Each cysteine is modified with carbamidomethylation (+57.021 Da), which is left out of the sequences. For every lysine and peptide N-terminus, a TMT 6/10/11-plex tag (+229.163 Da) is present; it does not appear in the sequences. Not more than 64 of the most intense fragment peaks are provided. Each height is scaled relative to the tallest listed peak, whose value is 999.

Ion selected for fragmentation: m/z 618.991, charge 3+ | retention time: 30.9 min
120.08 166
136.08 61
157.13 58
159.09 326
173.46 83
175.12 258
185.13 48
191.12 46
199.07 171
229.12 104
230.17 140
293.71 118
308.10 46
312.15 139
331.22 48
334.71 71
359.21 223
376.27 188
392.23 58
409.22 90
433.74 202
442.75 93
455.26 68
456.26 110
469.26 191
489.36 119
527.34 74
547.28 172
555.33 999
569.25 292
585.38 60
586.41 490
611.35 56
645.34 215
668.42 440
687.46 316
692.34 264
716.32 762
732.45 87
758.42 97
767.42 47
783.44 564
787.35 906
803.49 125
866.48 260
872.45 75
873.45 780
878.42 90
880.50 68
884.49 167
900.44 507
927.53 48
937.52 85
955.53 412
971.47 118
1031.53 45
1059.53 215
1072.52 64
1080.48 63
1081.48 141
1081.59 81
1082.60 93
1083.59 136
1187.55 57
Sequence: EPVIDTALAFCYAR
Probability: 0.99
Elemental formula: C81[13C]4H132N19[15N]O24S
Calculated mass: 1853.9549 Da
Matched intensity: 56%
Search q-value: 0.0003
Precursor neutral mass: 1853.951 Da
Peaks accounted for:
| m/z | ion |
|---|---|
| 120.08 | imm F |
| 136.08 | imm Y |
| 157.13 | int AL-CO |
| 175.12 | y1+ |
| 185.13 | int AL |
| 229.12 | int ID |
| 230.17 | cleaved tag |
| 308.10 | int FC |
| 331.22 | a1+ |
| 359.21 | b1+ |
| 409.22 | y3+ |
| 456.26 | b2+ |
| 527.34 | a3+ |
| 555.33 | b3+ |
| 569.25 | y4+ |
| 668.42 | b4+ |
| 716.32 | y5+ |
| 783.44 | b5+ |
| 787.35 | y6+ |
| 866.48 | b6-H2O+ |
| 884.49 | b6+ |
| 900.44 | y7+ |
| 927.53 | a7+ |
| 937.52 | b7-H2O+ |
| 955.53 | b7+ |
| 971.47 | y8+ |
| 1072.52 | y9+ |
| 1187.55 | y10+ |

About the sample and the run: Taxonomy: Thermochaetoides thermophila. Experimental condition: strain: CGMCC 3.17990; material: mycelium; medium: CCM medium; time: 3 days growth; temperature: 30, 50 and 55 °C mixed in one TMT set; fraction: 6. Proteins were digested with trypsin. Mass spectrometer: Q Exactive Plus. Fragmentation method: HCD.